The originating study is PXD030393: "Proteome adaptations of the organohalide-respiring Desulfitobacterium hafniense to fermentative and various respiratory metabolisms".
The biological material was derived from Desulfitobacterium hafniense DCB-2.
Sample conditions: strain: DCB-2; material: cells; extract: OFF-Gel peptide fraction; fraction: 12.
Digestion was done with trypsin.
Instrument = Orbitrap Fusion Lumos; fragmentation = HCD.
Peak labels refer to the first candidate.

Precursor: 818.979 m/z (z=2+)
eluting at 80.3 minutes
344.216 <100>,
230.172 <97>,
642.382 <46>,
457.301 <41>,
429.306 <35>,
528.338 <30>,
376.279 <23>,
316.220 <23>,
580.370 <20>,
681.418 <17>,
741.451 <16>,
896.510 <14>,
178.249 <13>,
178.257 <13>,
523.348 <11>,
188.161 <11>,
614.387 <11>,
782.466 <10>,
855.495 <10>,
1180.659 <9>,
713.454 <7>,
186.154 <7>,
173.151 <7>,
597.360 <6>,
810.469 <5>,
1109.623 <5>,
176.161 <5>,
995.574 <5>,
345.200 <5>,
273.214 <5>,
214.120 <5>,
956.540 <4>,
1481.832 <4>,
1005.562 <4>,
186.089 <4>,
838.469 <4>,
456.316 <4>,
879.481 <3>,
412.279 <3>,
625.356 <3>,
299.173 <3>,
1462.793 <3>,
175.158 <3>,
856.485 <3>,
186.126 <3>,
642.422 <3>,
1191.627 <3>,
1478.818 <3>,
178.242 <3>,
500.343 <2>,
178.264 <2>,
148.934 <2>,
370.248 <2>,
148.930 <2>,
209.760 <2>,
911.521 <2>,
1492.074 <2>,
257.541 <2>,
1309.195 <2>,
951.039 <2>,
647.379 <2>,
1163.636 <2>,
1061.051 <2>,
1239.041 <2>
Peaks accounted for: 376.28 (y1), 523.35 (y2), 580.37 (y3), 681.42 (y4), 782.47 (y5), 896.51 (y6), 995.57 (y7), 1109.62 (y8), 1180.66 (y9), 647.38 (y10(2+)), 344.22 (b1), 457.30 (b2), 528.34 (b3), 642.38 (b4), 741.45 (b5), 855.50 (b6), 956.54 (b7), 879.48 (y6-NH3), 1163.64 (y9-NH3), 625.36 (b4-NH3), 838.47 (b6-NH3), 316.22 (a1), 429.31 (a2), 500.34 (a3), 614.39 (a4), 713.45 (a5), 810.47 (precursor-NH3(2+)), 186.09 (internal AN), 186.13 (internal NV-CO), 214.12 (internal NV), 299.17 (internal IAN), 230.17 (whole tag)
Putative peptide: (tmt)-NIANVNTTGFK(tmt), probability 0.99
PTMs: a TMT 6/10/11-plex tag on the N-terminus and a TMT 6/10/11-plex tag on K11
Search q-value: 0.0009
Organism: Desulfitobacterium hafniense
Precursor neutral mass: 1635.943 Da
Peptide ends: one end was not made by the enzyme
Residues whose order the peaks leave open: none